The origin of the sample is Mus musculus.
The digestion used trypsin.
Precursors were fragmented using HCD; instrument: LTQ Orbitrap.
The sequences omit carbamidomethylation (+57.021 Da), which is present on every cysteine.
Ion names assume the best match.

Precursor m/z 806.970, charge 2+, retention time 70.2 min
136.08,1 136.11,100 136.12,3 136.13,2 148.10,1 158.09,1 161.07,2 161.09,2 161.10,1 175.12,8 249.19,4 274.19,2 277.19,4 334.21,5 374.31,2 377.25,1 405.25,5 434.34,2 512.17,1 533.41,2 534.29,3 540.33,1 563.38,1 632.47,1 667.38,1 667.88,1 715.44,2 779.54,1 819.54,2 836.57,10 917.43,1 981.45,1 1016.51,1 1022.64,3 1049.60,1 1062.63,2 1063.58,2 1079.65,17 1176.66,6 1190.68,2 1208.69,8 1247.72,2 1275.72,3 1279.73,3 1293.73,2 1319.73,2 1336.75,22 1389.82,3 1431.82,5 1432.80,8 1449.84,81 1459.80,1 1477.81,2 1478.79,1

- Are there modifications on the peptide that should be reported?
  Yes, record a deuterated dimethyl label on the N-terminus and a deuterated dimethyl label on K13.

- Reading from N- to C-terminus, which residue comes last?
  Arginine, symbol R.

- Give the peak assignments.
  136.11 (a1) | 158.09 (y1-NH3) | 175.12 (y1) | 249.19 (a2) | 274.19 (y2) | 277.19 (b2) | 334.21 (b3) | 377.25 (a4) | 405.25 (b4) | 434.34 (y3) | 533.41 (y4) | 534.29 (b5) | 540.33 (y10²⁺) | 632.47 (y5) | 779.54 (y6) | 819.54 (y7-NH3) | 836.57 (y7) | 1022.64 (y9) | 1062.63 (y10-NH3) | 1079.65 (y10) | 1190.68 (y11-H2O) | 1208.69 (y11) | 1279.73 (y12) | 1319.73 (y13-NH3) | 1336.75 (y13) | 1431.82 (y14-H2O) | 1449.84 (y14)

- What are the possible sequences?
  (me2+4)-MLGAEGGEGFVVK(me2+4)VR
Probability: 90%

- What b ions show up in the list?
  b2, b3, b4 and b5.